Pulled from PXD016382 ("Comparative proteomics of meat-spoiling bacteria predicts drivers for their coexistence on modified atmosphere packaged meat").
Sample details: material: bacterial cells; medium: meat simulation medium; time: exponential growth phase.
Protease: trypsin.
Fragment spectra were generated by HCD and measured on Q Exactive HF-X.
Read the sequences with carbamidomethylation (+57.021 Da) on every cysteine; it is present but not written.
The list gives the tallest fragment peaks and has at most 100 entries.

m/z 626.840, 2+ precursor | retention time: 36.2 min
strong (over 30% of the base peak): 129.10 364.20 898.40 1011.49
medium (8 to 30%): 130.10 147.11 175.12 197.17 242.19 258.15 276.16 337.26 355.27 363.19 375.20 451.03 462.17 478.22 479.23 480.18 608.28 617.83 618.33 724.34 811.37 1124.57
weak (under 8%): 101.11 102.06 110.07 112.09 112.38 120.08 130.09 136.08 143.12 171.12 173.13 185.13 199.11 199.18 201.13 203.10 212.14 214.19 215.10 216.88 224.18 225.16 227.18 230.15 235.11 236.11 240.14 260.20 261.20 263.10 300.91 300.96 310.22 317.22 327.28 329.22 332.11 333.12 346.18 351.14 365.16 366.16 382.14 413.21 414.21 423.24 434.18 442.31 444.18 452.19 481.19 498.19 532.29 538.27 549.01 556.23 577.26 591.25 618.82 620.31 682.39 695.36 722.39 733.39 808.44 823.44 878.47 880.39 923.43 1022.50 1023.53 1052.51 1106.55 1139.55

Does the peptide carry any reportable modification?
No.

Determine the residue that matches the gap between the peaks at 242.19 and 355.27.
For a gap of 113.08, the match is leucine or isoleucine (L/I), with residue mass 113.08.

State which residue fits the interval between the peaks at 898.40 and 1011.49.
The spacing of 113.09 matches leucine or isoleucine (L/I), whose residue mass is 113.08.

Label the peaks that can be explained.
y1 +R (175.12), y3 +AE (375.20), y5 +SD (577.26), y6 +F (724.34), y7 +S (811.37), y8 +S (898.40), y9 +I (1011.49), y10 +L (1124.57), b2 +KL (242.19), b3 +I (355.27), b4 +S (442.31), b8 (878.47), y8-H2O (880.39), b2-H2O (224.18), b2-NH3 (225.16), b3-H2O (337.26), a1 (101.11), a2 (214.19), a3 (327.28), p-H2O++ (617.83), p-NH3++ (618.33), Imm-E (102.06), Imm-R-NH3 (112.09), Imm-F (120.08)

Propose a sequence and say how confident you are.
* KLISSFSDAER (confidence 0.99)
Probably mixed in: ISDELYQQTR, 2+, precursor 626.82. Ions: b2 (201.13), y4 (532.29), y5 (695.36), y8 (1052.51), y9 (1139.55)